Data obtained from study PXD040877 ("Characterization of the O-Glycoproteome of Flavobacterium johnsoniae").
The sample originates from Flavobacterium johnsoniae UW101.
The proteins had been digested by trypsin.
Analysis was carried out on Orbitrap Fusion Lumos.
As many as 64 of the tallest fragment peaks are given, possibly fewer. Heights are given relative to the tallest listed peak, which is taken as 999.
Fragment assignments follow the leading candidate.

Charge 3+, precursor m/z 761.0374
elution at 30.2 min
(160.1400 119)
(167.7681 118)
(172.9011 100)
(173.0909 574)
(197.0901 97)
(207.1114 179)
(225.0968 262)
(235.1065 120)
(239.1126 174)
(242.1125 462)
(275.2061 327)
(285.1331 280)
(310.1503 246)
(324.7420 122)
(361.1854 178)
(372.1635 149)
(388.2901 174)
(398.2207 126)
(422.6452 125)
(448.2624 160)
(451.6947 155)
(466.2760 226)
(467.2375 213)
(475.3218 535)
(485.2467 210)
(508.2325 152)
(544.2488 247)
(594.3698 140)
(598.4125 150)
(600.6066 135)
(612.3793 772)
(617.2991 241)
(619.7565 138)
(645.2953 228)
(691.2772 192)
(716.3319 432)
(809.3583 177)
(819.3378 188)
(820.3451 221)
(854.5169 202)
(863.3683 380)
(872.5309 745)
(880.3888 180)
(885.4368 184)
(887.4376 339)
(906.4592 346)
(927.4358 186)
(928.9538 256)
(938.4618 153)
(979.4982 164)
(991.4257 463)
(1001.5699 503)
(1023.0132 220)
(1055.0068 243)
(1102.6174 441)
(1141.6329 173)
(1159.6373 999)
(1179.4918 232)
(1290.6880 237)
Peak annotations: 173.0909: b2 | 207.1114: internal-SF-CO | 225.0968: internal-HS | 235.1065: internal-SF | 239.1126: internal-TH | 242.1125: b3-H2O | 275.2061: y2 | 285.1331: internal-FH | 310.1503: internal-THA | 372.1635: internal-FHS | 388.2901: y3 | 466.2760: internal-HSLK | 475.3218: y4 | 485.2467: internal-IFHS | 508.2325: b5 | 594.3698: y5-H2O | 612.3793: y5 | 617.2991: a6 | 645.2953: b6 | 716.3319: b7 | 854.5169: y7-H2O | 863.3683: b8 | 872.5309: y7 | 887.4376: y15^2 | 928.9538: y16-H2O^2 | 991.4257: b9 | 1001.5699: y8 | 1023.0132: y18-CH4SO^2 | 1055.0068: y18^2 | 1102.6174: y9 | 1141.6329: y10-H2O | 1159.6373: y10 | 1179.4918: b11 | 1290.6880: y11
Rank 1: ATSFTHAM[Oxidation]QMGTEIFHSLKK [99%]
PTMs: oxidation on M8
Formula: C100H157N27O30S2
Intensity explained: 73%
From protein: Enolase (eno, A5FN12)
Residues: 171-190
Species: Flavobacterium johnsoniae
Residues whose order the peaks leave open: A1-T2, S3-T5, I14-F15